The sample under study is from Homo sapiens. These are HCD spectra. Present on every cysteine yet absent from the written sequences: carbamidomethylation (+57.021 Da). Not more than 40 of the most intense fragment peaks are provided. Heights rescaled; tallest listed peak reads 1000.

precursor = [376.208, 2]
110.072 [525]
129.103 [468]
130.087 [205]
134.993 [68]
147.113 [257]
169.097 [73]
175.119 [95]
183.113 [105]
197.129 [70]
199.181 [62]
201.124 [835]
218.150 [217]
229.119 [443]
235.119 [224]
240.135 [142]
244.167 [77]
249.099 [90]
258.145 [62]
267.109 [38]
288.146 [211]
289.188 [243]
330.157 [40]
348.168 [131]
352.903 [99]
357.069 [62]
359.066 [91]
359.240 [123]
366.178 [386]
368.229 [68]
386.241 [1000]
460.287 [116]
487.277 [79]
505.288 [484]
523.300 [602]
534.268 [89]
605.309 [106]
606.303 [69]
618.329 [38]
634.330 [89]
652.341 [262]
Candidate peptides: {"VQ(+0.98)HPAAK": "confident, 99%"}
Mods: deamidation on Q2
Calculated mass: 750.4024 Da
Intensity explained: 75%
Bond coverage: 6 of 6
Precursor neutral mass: 750.401 Da
Order not fixed by the main ion series: none
Assigned peaks:
y1 147.113
y2 218.150
y3 289.188
y4 386.241
y5 523.300
y6 652.341
b2 229.119
b3 366.178
b5 534.268
b6 605.309
y1-H2O 129.103
y1-NH3 130.087
y4-H2O 368.229
b3-H2O 348.168
a2 201.124
PA internal 169.097
HP internal 235.119
PAA internal 240.135
Q(+0.98)H internal 267.109
imm. H 110.072